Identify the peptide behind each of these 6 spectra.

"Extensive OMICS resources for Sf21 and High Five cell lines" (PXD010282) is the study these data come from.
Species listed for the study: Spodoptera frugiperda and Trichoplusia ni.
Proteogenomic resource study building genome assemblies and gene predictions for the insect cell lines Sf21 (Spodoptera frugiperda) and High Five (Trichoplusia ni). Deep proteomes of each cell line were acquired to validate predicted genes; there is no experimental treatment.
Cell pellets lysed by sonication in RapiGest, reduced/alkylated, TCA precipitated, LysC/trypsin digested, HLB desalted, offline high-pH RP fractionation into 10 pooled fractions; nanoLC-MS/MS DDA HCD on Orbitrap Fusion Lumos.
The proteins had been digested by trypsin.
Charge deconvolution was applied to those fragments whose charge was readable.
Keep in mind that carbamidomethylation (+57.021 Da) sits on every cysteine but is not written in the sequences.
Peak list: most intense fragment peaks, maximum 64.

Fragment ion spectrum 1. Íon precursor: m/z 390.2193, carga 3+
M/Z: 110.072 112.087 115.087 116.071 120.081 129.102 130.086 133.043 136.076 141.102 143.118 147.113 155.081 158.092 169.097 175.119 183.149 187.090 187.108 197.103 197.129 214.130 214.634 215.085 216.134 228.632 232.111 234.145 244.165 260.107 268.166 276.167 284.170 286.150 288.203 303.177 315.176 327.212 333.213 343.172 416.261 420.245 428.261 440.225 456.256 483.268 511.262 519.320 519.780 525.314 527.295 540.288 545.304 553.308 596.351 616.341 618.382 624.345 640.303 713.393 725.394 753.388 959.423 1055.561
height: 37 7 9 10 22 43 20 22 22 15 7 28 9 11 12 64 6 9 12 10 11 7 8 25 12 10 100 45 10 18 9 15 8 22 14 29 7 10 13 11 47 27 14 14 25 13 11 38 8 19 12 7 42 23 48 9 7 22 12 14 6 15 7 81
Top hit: LGREPAELQR (almost certain, 99%)
Formula: C49H85N17O16
Order taken from the database: G2-R3
Fragment matches: 175.119 (y1); 303.177 (y2); 416.261 (y3); 545.304 (y4); 616.341 (y5); 713.393 (y6); 1055.561 (y9); 327.212 (b3); 456.256 (b4); 228.632 (b4^2); 553.308 (b5); 624.345 (b6); 753.388 (b7); 158.092 (y1-NH3); 286.150 (y2-NH3); 527.295 (y4-H2O); 143.118 (a2); 428.261 (a4); 525.314 (a5); 596.351 (a6); 725.394 (a7); 343.172 (GRE internal); 440.225 (GREP internal); 112.087 (imm(R-NH3))

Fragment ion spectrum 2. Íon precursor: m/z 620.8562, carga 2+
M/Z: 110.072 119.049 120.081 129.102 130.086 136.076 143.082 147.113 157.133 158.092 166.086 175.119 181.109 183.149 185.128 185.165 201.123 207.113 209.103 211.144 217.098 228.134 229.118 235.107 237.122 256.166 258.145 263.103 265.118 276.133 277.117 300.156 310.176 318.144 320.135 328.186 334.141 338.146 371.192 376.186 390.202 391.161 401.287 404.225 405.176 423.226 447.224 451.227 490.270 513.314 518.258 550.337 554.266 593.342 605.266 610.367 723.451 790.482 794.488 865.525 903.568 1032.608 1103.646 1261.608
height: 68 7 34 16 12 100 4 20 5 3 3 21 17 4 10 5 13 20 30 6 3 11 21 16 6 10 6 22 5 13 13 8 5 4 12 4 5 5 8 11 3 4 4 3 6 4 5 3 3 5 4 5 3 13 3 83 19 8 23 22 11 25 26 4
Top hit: HAELFLEILR (highly likely, 95%)
Formula: C58H93N15O15
Order taken from the database: F5-E7
Fragment matches: 175.119 (y1); 401.287 (y3); 790.482 (y6); 903.568 (y7); 1032.608 (y8); 1103.646 (y9); 209.103 (b2); 338.146 (b3); 451.227 (b4); 158.092 (y1-NH3); 320.135 (b3-H2O); 181.109 (a2); 390.202 (ELF internal); 110.072 (imm(H)); 120.081 (imm(F))
Probably co-isolated: FDIAALPPQIR, 2+, precursor 620.86. Ions: 263.103 (b2); 376.186 (b3); 447.224 (b4); 513.314 (y4); 518.258 (b5); 610.367 (y5); 723.451 (y6); 794.488 (y7); 865.525 (y8)

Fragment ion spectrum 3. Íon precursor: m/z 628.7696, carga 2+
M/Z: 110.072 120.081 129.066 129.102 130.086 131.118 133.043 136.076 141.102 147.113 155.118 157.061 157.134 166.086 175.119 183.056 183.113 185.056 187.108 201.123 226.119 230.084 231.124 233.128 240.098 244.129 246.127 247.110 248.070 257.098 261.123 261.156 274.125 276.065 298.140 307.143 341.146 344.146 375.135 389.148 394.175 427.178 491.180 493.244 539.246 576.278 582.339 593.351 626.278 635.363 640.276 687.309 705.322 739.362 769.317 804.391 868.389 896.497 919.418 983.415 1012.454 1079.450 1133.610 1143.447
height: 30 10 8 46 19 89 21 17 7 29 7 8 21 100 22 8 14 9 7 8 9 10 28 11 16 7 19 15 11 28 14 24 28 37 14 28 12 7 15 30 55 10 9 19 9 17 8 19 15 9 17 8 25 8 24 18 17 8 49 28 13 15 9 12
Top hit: LCDVEM(ox)VSCK (almost certain, 99%)
Formula: C49H85N13O19S3
Order taken from the database: none
Fragment matches: 147.113 (y1); 307.143 (y2); 394.175 (y3); 493.244 (y4); 640.276 (y5); 769.317 (y6); 868.389 (y7); 983.415 (y8); 1143.447 (y9); 274.125 (b2); 389.148 (b3); 129.102 (y1-H2O); 130.086 (y1-NH3); 576.278 (y5-CH4SO); 705.322 (y6-CH4SO); 804.391 (y7-CH4SO); 919.418 (y8-CH4SO); 1079.450 (y9-CH4SO); 246.127 (a2); 344.146 (DVE internal); 375.135 (CDV internal); 491.180 (DVEM(ox) internal); 133.043 (imm(C(cam)))

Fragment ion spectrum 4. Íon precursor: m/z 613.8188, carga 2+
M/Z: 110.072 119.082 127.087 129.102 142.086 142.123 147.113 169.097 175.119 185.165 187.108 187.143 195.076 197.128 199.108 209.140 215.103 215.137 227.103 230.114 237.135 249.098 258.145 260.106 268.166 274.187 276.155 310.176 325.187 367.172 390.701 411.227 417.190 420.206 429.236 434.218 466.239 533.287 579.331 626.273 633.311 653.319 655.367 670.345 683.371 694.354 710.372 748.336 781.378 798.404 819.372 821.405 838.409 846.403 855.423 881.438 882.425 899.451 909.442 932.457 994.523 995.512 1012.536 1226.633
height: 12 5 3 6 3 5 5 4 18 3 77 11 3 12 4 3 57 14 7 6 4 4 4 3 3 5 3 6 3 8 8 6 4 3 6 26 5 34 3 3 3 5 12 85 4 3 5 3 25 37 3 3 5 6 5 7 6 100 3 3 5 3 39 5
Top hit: DVITQHVCVR (almost certain, 99%)
Formula: C51H87N17O16S
Order taken from the database: D1-V2
Fragment matches: 175.119 (y1); 274.187 (y2); 434.218 (y3); 533.287 (y4); 670.345 (y5); 798.404 (y6); 899.451 (y7); 1012.536 (y8); 215.103 (b2); 429.236 (b4); 694.354 (b6); 417.190 (y3-NH3); 653.319 (y5-NH3); 781.378 (y6-NH3); 881.438 (y7-H2O); 882.425 (y7-NH3); 994.523 (y8-H2O); 995.512 (y8-NH3); 310.176 (b3-H2O); 411.227 (b4-H2O); 187.108 (a2); 1226.633 (p); 187.143 (IT-CO internal); 197.128 (IT-H2O internal); 209.140 (HV-CO internal); 215.137 (IT internal); 230.114 (TQ internal); 237.135 (HV internal); 260.106 (VC internal); 367.172 (TQH internal); 466.239 (TQHV internal); 110.072 (imm(H))

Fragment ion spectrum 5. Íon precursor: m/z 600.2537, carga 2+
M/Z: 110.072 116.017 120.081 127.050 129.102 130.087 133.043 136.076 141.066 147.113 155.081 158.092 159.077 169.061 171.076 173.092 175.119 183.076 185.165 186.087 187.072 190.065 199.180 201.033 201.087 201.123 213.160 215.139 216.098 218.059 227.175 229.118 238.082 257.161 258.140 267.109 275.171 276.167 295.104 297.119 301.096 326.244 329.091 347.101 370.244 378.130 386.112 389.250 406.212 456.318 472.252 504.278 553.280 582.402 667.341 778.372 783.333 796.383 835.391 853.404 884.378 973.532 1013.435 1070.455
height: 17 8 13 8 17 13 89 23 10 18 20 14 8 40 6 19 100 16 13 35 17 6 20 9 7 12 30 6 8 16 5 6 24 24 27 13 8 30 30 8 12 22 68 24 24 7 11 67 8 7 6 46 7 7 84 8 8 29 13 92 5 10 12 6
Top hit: EGCGEYDLTR (almost certain, 99%)
Formula: C48H74N14O20S
Order taken from the database: none
Fragment matches: 175.119 (y1); 276.167 (y2); 389.250 (y3); 504.278 (y4); 667.341 (y5); 796.383 (y6); 853.404 (y7); 1013.435 (y8); 1070.455 (y9); 187.072 (b2); 347.101 (b3); 158.092 (y1-NH3); 778.372 (y6-H2O); 835.391 (y7-H2O); 169.061 (b2-H2O); 329.091 (b3-H2O); 386.112 (b4-H2O); 159.077 (a2); 190.065 (GC-CO internal); 201.123 (DL-CO internal); 215.139 (LT internal); 218.059 (GC internal); 229.118 (DL internal); 133.043 (imm(C(cam))); 136.076 (imm(Y))

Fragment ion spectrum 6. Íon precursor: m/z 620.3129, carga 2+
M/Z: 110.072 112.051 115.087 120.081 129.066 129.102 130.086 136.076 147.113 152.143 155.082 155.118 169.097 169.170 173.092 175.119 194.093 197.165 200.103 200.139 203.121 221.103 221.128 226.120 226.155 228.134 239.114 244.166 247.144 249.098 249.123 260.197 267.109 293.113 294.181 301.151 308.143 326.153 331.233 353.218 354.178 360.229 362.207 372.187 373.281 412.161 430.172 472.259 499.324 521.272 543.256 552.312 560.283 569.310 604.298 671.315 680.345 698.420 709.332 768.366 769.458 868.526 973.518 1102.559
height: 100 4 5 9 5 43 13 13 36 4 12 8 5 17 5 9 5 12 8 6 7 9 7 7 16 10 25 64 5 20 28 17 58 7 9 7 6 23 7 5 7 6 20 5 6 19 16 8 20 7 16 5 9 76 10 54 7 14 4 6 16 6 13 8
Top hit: HEYLQPPMPK (almost certain, 99%)
Formula: C57H86N14O15S
Order taken from the database: P7-M8
Fragment matches: 147.113 (y1); 244.166 (y2); 472.259 (y4); 569.310 (y5); 973.518 (y8); 1102.559 (y9); 267.109 (b2); 430.172 (b3); 543.256 (b4); 671.315 (b5); 768.366 (b6); 129.102 (y1-H2O); 130.086 (y1-NH3); 226.155 (y2-H2O); 680.345 (y6-NH3); 249.098 (b2-H2O); 412.161 (b3-H2O); 239.114 (a2); 226.120 (QP internal); 293.113 (EY internal); 326.153 (PPM internal); 110.072 (imm(H)); 136.076 (imm(Y))